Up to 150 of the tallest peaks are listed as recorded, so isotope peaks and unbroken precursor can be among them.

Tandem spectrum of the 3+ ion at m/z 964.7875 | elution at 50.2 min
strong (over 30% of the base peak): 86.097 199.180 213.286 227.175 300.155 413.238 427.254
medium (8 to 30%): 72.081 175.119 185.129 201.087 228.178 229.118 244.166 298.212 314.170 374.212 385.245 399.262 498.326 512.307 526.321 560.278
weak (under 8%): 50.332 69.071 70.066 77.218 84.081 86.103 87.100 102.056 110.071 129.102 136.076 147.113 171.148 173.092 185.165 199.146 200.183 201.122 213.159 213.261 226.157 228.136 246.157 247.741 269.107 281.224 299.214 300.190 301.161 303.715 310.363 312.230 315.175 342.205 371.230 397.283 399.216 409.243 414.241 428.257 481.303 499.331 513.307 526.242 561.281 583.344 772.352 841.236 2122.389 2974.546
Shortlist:
1. ILAEVVGYGASSDAYHMTSPAPDGEGAAR - fairly high
Calculated monoisotopic mass: 2891.3396 Da
Precursor error: +0.4 ppm
Bonds covered: 9 of 28
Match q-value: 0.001
Precursor neutral mass: 2891.341 Da
Termini: one end was not made by the enzyme
Order not shown by the fragments: V6-A21, P22-D23, G24-E25, G26-A27
Interpreted peaks: 86.097 immonium L/I | 227.175 b_2 | 199.180 a_2 | 413.238 LAEV internal | 427.254 b_4 | 300.155 AEV internal | 201.087 AE internal | 314.170 LAE internal | 298.212 b_3 | 72.081 immonium V | 560.278 y_6 | 526.321 b_5 | 498.326 a_5 | 185.129 LA internal | 229.118 EV internal | 228.178 b_2+i | 374.212 y_4 | 175.119 y_1 | 399.262 a_4 | 70.066 immonium P | 428.257 b_4+i | 200.183 a_2+i | 136.076 immonium Y | 199.146 VV internal | 110.071 immonium H | 171.148 VV-CO internal | 87.100 immonium L/I+i | 414.241 LAEV internal+i | 772.352 y_8 | 269.107 HM internal | 499.331 a_5+i | 315.175 LAE internal+i | 561.281 y_6+i | 246.157 y_2 | 173.092 AE-CO internal | 299.214 b_3+i | 102.056 immonium E | 409.243 b_4-H2O | 301.161 AEV internal+i | 201.122 EV-CO internal

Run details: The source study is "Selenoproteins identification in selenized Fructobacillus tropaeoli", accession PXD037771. Species sampled: Fructobacillus tropaeoli. Sample conditions: strain: CRL 2034; material: cell-free extract; medium: MRSf; time: 24 h growth; extract: size-exclusion chromatography selenium peak fraction, trypsin digest. The proteins had been digested by trypsin. Mass spectrometer: Q Exactive HF. Fragmentation method: HCD.